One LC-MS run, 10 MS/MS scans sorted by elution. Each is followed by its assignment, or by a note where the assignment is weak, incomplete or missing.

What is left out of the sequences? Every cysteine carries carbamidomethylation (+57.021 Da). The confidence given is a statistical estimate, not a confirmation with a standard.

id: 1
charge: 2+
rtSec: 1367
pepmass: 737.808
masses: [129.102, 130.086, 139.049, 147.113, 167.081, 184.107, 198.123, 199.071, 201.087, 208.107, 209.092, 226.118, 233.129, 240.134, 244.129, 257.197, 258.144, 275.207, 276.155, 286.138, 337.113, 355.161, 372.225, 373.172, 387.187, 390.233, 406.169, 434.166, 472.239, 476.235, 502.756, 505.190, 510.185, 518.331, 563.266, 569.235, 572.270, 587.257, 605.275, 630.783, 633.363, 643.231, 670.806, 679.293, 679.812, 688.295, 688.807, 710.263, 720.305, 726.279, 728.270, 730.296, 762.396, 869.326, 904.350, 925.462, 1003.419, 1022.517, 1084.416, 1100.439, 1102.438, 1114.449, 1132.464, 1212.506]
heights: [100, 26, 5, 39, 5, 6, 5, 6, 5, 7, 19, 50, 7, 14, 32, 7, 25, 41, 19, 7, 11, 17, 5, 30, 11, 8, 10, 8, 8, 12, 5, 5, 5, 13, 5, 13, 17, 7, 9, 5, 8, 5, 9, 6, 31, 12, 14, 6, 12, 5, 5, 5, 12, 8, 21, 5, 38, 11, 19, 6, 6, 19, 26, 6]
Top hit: [Gln->pyro-Glu]-QSSS[Phospho]PYEDKDKK (leaning); alternatively [Gln->pyro-Glu]-QSS[Phospho]SPYEDKDKK (doubtful)
Same sequence; the site is what is uncertain.
Fragment ions for the first candidate: 129.102 -> y1-H2O; 275.207 -> y2; 147.113 -> y1; 373.172 -> internal EDK; 130.086 -> y1-NH3; 355.161 -> internal EDK-H2O; 688.807 -> prec-H3PO4^2; 518.331 -> y4; 762.396 -> y6; 1022.517 -> y8; 633.363 -> y5; 390.233 -> y3; 257.197 -> y2-H2O; 199.071 -> b2; 1102.438 -> b10-H3PO4; 925.462 -> y7; 372.225 -> y3-H2O; 505.190 -> internal PYED; 502.756 -> y8-H2O^2

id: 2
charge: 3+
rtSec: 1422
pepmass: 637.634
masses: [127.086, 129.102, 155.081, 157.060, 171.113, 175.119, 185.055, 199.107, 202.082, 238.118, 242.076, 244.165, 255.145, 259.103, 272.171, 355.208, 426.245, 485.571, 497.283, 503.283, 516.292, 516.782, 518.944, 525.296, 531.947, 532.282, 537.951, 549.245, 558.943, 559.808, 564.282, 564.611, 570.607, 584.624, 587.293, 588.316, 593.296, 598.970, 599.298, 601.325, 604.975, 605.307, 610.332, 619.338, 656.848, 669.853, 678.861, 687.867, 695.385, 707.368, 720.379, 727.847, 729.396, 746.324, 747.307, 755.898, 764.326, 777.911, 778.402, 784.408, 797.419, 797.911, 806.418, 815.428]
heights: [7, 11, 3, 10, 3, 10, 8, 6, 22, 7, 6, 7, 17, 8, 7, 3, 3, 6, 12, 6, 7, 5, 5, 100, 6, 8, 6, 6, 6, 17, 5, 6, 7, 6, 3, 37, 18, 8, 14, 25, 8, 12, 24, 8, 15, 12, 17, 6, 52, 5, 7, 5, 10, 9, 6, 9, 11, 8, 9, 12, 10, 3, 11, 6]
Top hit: SNGPTHTS[Phospho]PTRPTPQPR (confident)
Fragment ions: 525.296 -> y9^2; 695.385 -> y6; 610.332 -> y11-H3PO4^2; 202.082 -> b2; 255.145 -> y2-NH3; 559.808 -> y10-H3PO4^2; 678.861 -> y12-H3PO4^2; 605.307 -> prec-H3PO4^3 M+1; 497.283 -> y4; 764.326 -> b8-H3PO4; 806.418 -> y15-H3PO4^2; 175.119 -> y1; 259.103 -> b3; 604.975 -> prec-H3PO4^3; 185.055 -> b2-NH3; 777.911 -> y14-H3PO4^2; 570.607 -> y15^3; 516.292 -> y9-H2O^2; 272.171 -> y2; 127.086 -> internal GP-CO; 242.076 -> b3-NH3; 199.107 -> internal PT; 516.782 -> y9-NH3^2; 727.847 -> y12^2; 355.208 -> internal PTR; 426.245 -> y7^2; 155.081 -> internal GP; 171.113 -> internal PT-CO

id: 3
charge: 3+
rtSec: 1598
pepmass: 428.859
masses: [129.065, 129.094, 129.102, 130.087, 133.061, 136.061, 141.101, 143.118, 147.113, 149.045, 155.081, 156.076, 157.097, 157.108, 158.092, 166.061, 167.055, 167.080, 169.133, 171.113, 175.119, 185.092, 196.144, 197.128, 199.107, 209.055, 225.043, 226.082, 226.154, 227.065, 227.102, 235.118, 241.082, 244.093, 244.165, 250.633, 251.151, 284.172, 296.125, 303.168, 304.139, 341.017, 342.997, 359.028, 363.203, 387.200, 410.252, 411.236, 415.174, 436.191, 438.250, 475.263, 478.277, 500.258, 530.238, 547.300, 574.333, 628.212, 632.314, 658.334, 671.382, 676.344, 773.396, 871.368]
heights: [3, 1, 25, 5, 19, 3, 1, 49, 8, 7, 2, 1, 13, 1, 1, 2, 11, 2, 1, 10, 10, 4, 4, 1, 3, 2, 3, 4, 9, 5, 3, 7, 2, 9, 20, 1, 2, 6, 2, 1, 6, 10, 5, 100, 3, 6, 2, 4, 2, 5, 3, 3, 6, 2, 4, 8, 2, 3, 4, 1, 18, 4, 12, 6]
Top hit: GLDQPES[Phospho]PHPK (confident)
Fragment ions: 143.118 -> a2; 129.102 -> y1-H2O; 244.165 -> y2; 773.396 -> y7-H3PO4; 171.113 -> b2; 226.154 -> y2-H2O; 547.300 -> y5-H3PO4; 147.113 -> y1; 478.277 -> y4; 871.368 -> y7; 387.200 -> y7-H3PO4^2; 130.087 -> y1-NH3; 436.191 -> y7^2; 676.344 -> y6-H3PO4; 628.212 -> internal PES[Phospho]PH

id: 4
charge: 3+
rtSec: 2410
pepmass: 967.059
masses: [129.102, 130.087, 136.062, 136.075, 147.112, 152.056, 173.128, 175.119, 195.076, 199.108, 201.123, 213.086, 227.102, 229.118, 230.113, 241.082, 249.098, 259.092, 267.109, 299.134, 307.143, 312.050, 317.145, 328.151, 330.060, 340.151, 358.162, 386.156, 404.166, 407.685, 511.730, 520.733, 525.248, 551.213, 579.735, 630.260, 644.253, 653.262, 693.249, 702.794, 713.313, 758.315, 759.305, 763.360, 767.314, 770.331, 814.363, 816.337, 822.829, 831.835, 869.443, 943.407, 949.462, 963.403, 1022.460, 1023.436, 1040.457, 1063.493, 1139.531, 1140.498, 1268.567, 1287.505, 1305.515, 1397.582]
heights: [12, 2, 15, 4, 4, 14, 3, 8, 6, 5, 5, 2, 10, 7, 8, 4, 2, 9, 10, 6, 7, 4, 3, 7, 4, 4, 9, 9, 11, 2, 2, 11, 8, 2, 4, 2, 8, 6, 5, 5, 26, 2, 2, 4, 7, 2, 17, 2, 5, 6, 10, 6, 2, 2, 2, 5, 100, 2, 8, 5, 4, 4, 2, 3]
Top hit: EHHPEEGFS[Phospho]GSEVEEVPETPCGSHR (tentative); alternatively EHHPEEGFSGS[Phospho]EVEEVPETPCGSHR (tentative)
Same sequence; the site is what is uncertain.
Fragment ions for the first candidate: 1040.457 -> y9; 713.313 -> y6; 814.363 -> y7; 404.166 -> b3; 520.733 -> y9^2; 267.109 -> b2; 227.102 -> internal PE; 259.092 -> internal EE; 358.162 -> internal EVE; 386.156 -> b3-H2O; 1139.531 -> y10; 175.119 -> y1; 767.314 -> b14-H3PO4^2; 328.151 -> internal PET; 229.118 -> internal EV; 943.407 -> y8; 653.262 -> b12-H3PO4^2; 831.835 -> b15-H3PO4^2; 199.108 -> internal TP; 201.123 -> internal EV-CO; 693.249 -> b12-H2O^2; 702.794 -> b13-H3PO4^2; 1023.436 -> y9-NH3; 1268.567 -> y11; 241.082 -> internal EE-H2O; 340.151 -> internal EVE-H2O; 1305.515 -> b12-H3PO4; 249.098 -> b2-H2O; 511.730 -> y9-H2O^2; 1022.460 -> y9-H2O; 759.305 -> b6; 963.403 -> b8; 630.260 -> b5; 816.337 -> b7; 407.685 -> y7^2

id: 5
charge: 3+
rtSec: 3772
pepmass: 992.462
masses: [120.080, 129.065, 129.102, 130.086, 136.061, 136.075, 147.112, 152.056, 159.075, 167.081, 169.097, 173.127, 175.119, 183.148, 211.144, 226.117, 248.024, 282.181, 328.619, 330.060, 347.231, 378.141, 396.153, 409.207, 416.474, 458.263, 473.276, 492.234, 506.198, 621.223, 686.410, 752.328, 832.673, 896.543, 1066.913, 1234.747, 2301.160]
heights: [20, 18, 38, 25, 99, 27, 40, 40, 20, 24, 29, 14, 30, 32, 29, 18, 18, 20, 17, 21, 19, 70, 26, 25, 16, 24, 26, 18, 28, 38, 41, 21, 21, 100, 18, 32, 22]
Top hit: EEHQDISSLDRS[Phospho]PS[Phospho]PQLPLPIESIK (tentative); alternatively EEHQDIS[Phospho]SLDRS[Phospho]PSPQLPLPIESIK (doubtful); alternatively EEHQDIS[Phospho]SLDRSPS[Phospho]PQLPLPIESIK (doubtful); alternatively EEHQDISS[Phospho]LDRS[Phospho]PSPQLPLPIESIK (doubtful)
Same sequence; the site is what is uncertain.
Fragment ions for the first candidate: 896.543 -> y8; 378.141 -> b3-H2O; 686.410 -> y6; 147.112 -> y1; 129.102 -> y1-H2O; 621.223 -> b5-H2O; 183.148 -> internal LP-CO; 1234.747 -> y11; 211.144 -> internal LP; 506.198 -> b4-H2O; 396.153 -> b3; 130.086 -> y1-NH3; 458.263 -> y4-H2O; 752.328 -> b6; 347.231 -> y3; 226.117 -> internal PQ

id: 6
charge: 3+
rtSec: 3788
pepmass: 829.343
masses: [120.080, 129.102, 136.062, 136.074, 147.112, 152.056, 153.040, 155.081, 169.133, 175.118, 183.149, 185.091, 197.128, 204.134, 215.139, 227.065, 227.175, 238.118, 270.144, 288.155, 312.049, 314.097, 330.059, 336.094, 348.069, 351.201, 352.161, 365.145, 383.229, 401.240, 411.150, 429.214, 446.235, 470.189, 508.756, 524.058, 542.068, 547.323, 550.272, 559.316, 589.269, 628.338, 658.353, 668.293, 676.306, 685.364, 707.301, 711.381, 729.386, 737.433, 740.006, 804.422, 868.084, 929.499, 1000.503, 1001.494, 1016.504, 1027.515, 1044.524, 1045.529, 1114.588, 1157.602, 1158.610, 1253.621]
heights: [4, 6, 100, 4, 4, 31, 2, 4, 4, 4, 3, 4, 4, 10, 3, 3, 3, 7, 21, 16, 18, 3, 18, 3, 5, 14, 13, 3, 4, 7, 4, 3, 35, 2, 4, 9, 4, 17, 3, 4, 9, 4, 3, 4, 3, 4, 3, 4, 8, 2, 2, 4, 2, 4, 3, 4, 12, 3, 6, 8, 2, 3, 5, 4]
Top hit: EDSPLGS[Phospho]PGSQPGT[Phospho]PDEQPVFGK (tentative); alternatively EDS[Phospho]PLGSPGSQPGT[Phospho]PDEQPVFGK (tentative); alternatively EDSPLGSPGS[Phospho]QPGT[Phospho]PDEQPVFGK (doubtful)
Same sequence; the site is what is uncertain.
Fragment ions for the first candidate: 547.323 -> y5; 351.201 -> y3; 1016.504 -> y9; 204.134 -> y2; 129.102 -> y1-H2O; 1253.621 -> y12-H3PO4; 508.756 -> y9^2; 147.112 -> y1; 120.080 -> imm. F; 411.150 -> b4-H2O; 804.422 -> y7; 668.293 -> b7-H3PO4; 314.097 -> b3-H2O; 676.306 -> y12^2; 227.065 -> b2-H2O; 658.353 -> y6-NH3; 550.272 -> y10-H3PO4^2

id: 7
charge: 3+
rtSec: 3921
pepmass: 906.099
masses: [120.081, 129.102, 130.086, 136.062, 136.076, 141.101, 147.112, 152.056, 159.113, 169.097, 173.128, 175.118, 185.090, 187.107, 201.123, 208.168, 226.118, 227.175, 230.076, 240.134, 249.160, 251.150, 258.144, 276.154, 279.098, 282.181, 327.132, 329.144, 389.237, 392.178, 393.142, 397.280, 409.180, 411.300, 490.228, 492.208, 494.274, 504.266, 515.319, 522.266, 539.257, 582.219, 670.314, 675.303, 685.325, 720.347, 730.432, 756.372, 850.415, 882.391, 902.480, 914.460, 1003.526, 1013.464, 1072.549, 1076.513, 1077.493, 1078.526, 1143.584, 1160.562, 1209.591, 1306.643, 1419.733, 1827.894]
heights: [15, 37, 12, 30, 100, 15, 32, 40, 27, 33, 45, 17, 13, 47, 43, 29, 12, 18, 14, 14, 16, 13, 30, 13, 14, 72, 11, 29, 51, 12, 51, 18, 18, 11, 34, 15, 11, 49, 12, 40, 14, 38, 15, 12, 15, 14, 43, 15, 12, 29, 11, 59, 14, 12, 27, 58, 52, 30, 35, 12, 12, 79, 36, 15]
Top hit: VSIYDNVPSSHLYAS[Phospho]TGDLLDLEK (confident)
Fragment ions: 136.076 -> imm. Y; 1306.643 -> y12-H3PO4; 282.181 -> b3-H2O; 914.460 -> y17-H3PO4^2; 389.237 -> y3; 393.142 -> internal YDN; 504.266 -> y4; 187.107 -> b2; 173.128 -> internal SI-CO; 201.123 -> internal SI; 730.432 -> y6; 522.266 -> internal PSSHL; 129.102 -> y1-H2O; 1419.733 -> y13-H3PO4; 1143.584 -> y11-H3PO4; 169.097 -> b2-H2O; 147.112 -> y1; 1078.526 -> y20-H3PO4^2; 258.144 -> y2-H2O; 329.144 -> internal DNV; 159.113 -> a2; 1072.549 -> y10-H3PO4; 227.175 -> internal LL; 409.180 -> internal PSSH; 685.325 -> internal PSSHLY; 1827.894 -> y17-H3PO4; 492.208 -> internal YDNV; 1003.526 -> y9; 279.098 -> internal YD; 230.076 -> internal DN; 276.154 -> y2; 251.150 -> internal HL; 185.090 -> internal PS; 392.178 -> internal IYD; 130.086 -> y1-NH3; 902.480 -> y8

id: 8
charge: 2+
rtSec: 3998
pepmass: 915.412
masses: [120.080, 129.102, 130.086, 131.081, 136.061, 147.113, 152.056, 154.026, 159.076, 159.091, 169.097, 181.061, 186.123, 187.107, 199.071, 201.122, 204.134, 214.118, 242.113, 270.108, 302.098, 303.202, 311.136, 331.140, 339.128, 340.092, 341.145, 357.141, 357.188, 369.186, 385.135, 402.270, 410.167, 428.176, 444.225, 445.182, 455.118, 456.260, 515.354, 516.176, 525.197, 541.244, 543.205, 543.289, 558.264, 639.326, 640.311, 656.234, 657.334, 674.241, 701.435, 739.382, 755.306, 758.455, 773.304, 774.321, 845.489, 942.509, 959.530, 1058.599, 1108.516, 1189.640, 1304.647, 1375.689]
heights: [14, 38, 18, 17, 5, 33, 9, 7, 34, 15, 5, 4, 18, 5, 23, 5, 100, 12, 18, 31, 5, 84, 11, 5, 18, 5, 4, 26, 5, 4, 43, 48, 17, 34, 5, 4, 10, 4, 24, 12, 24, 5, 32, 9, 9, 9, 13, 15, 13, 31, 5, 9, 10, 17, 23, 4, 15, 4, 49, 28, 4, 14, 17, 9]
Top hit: SAT[Phospho]DADMVNSGWLVVGK (fairly confident); alternatively S[Phospho]ATDADMVNSGWLVVGK (doubtful)
Same sequence; the site is what is uncertain.
Fragment ions for the first candidate: 204.134 -> y2; 303.202 -> y3; 959.530 -> y9; 402.270 -> y4; 129.102 -> y1-H2O; 428.176 -> b5-H3PO4; 159.076 -> b2; 147.113 -> y1; 543.205 -> b6-H3PO4; 674.241 -> b7-H3PO4; 1058.599 -> y10; 357.141 -> b4-H3PO4; 515.354 -> y5; 773.304 -> b8-H3PO4; 186.123 -> y2-H2O; 242.113 -> b3-H3PO4; 130.086 -> y1-NH3; 758.455 -> y7; 131.081 -> a2; 159.091 -> imm. W; 845.489 -> y8; 1189.640 -> y11; 214.118 -> internal VN; 455.118 -> b4; 1375.689 -> y13; 187.107 -> y2-NH3; 302.098 -> internal DAD; 331.140 -> internal SGW; 340.092 -> b3; 701.435 -> y6; 444.225 -> internal SGWL; 456.260 -> internal GWLV; 942.509 -> y9-NH3; 445.182 -> internal NSGW

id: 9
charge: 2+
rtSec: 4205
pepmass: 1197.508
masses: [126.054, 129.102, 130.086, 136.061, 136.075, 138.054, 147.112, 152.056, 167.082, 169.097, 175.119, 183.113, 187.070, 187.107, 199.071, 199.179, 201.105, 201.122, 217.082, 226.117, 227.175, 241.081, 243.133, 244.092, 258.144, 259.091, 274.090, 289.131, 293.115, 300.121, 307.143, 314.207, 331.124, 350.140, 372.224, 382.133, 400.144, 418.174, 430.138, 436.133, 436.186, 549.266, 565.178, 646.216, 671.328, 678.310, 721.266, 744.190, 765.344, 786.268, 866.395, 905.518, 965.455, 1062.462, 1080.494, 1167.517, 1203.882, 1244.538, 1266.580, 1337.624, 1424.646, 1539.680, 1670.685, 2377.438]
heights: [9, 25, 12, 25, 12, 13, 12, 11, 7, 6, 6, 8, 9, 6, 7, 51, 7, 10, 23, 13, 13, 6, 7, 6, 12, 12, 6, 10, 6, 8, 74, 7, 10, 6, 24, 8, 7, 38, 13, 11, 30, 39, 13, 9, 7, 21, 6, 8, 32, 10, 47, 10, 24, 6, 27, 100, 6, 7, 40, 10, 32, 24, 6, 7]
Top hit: IISENS[Phospho]MDSAVSDVTSELECK (fairly confident)
Fragment ions: 1167.517 -> y10; 307.143 -> y2; 199.179 -> a2; 866.395 -> y7; 1266.580 -> y11; 549.266 -> y4; 418.174 -> y3-H2O; 765.344 -> y6; 1424.646 -> y13; 436.186 -> y3; 1080.494 -> y9; 129.102 -> y1-H2O; 965.455 -> y8; 1539.680 -> y14; 217.082 -> internal SE; 678.310 -> y5; 227.175 -> b2; 258.144 -> internal SAV; 147.112 -> y1; 130.086 -> y1-NH3; 331.124 -> internal SEN; 1337.624 -> y12; 201.122 -> internal IS; 289.131 -> y2-H2O; 183.113 -> internal IS-H2O; 314.207 -> b3; 199.071 -> internal SE-H2O; 243.133 -> internal EL; 169.097 -> internal VS-H2O; 187.107 -> internal VS; 244.092 -> internal EN; 1062.462 -> y9-H2O

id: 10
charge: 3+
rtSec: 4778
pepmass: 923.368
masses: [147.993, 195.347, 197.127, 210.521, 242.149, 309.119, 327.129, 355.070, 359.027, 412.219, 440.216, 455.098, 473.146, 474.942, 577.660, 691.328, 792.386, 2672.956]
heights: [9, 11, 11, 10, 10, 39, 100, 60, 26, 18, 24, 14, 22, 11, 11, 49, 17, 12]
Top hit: [Gln->pyro-Glu]-QSQIQVFEDGADTT[Phospho]S[Phospho]PETPDSSASK (doubtful); alternatively [Gln->pyro-Glu]-QSQIQVFEDGADT[Phospho]TS[Phospho]PETPDSSASK (doubtful); alternatively [Gln->pyro-Glu]-QSQIQVFEDGADTTS[Phospho]PET[Phospho]PDSSASK (doubtful)
Same sequence; the site is what is uncertain.
Fragment ions for the first candidate: 327.129 -> b3; 691.328 -> y7; 309.119 -> b3-H2O; 440.216 -> b4; 412.219 -> a4; 792.386 -> y8; 242.149 -> internal QI

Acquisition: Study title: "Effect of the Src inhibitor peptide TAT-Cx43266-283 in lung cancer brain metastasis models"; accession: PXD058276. Sampled organism(s): Mus musculus. Sample conditions: extract: phosphopeptides (titanium dioxide enrichment). Digested with trypsin. Instrument used: Q Exactive.